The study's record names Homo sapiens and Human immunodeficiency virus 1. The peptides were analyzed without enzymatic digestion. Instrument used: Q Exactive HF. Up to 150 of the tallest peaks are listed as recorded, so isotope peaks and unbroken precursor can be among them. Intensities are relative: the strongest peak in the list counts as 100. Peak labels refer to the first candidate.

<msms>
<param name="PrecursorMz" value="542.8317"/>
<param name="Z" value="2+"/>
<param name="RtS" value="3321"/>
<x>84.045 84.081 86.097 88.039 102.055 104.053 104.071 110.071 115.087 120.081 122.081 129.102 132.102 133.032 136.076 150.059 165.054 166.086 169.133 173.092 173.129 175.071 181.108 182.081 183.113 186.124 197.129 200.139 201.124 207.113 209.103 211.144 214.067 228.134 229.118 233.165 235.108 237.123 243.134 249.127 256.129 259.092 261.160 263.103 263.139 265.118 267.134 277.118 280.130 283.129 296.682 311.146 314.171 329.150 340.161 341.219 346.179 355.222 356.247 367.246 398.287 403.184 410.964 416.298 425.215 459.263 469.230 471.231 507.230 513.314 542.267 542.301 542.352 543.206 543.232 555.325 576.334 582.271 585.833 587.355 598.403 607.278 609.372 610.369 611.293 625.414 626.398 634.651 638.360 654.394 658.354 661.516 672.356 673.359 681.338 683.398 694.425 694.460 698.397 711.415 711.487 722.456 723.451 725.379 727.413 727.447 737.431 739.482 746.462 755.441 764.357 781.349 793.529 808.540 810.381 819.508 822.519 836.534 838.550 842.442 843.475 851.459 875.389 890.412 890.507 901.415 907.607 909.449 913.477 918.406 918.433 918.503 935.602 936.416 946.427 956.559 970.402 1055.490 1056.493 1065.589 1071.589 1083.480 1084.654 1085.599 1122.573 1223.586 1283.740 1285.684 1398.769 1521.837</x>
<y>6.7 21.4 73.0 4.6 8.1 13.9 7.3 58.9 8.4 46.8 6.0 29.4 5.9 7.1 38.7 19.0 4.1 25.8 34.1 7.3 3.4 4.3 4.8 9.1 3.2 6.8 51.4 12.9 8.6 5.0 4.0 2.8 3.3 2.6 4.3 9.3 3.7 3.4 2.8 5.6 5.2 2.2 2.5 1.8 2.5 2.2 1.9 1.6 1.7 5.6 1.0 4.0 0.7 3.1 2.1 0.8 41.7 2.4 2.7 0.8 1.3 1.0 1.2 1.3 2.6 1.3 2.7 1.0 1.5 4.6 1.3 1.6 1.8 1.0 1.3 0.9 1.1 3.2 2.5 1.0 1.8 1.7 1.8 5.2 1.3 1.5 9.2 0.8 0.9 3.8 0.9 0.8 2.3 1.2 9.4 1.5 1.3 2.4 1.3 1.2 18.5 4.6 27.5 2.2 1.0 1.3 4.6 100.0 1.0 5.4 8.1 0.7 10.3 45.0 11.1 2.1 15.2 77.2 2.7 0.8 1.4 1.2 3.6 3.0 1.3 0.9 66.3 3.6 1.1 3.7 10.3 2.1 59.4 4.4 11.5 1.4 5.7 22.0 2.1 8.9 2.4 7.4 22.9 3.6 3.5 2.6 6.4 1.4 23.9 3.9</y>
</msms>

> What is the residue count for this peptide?
A total of 9 residues.

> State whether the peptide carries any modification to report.
No, nothing to report.

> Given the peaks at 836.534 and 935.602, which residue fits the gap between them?
A residue mass of 99.068, that of valine (V), matches the observed gap of 99.068.

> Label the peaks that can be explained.
  150.06 y1+
  249.13 y2+
  346.18 y3+
  459.26 y4+
  843.48 y7+
  956.56 y8+
  398.29 b3+
  513.31 b4+
  626.40 b5+
  739.48 b6+
  836.53 b7+
  935.60 b8+
  609.37 b5-NH3+
  722.46 b6-NH3+
  819.51 b7-NH3+
  598.40 a5+
  711.49 a6+
  808.54 a7+
  907.61 a8+
  1084.65 precursor+
  84.08 K-NH3 immonium
  86.10 L/I immonium
  88.04 D immonium
  104.05 M immonium

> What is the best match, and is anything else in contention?
KIRDLLPVM
ID confidence: secure
Probable co-eluting peptide: SSVEVRMEF, charge 2, m/z 542.26; its peaks: y1+ 166.09, b2+ 175.07, b4+ 403.18, y4+ 582.27, b6+ 658.35, y5+ 681.34, y6+ 810.38, y7+ 909.45, b8+ 918.43